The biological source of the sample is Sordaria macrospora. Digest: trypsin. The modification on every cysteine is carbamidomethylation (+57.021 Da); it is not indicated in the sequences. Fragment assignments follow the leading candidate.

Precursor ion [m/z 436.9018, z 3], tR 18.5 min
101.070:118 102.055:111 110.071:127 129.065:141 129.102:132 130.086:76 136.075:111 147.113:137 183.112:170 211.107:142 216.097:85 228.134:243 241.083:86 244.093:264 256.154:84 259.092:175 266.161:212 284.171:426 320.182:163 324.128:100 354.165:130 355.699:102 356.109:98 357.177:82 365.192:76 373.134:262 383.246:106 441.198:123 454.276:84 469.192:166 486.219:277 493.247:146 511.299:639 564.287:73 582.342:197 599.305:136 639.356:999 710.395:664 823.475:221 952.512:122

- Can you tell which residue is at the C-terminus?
  The residue is lysine (K).

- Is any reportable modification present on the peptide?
  No, nothing to report.

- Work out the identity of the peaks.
  147.113,y1 +K
284.171,y2 +H
383.246,y3 +V
454.276,y4 +A
511.299,y5 +G
256.154,y5^2
582.342,y6 +A
639.356,y7 +G
320.182,y7^2
710.395,y8 +A
355.699,y8^2
823.475,y9 +L
952.512,y10 +E
228.134,b2 +LN
357.177,b3 +E
486.219,b4 +E
599.305,b5 +L
129.102,y1-H2O
130.086,y1-NH3
266.161,y2-H2O
211.107,b2-NH3
469.192,b4-NH3
101.070,int AG-CO
129.065,int AG
216.097,int NE-CO
241.083,int EE-H2O
244.093,int NE
259.092,int EE
365.192,int GAVH
373.134,int NEE
102.055,Imm-E
110.071,Imm-H

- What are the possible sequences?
  LNEELAGAGAVHK (confidence 99%)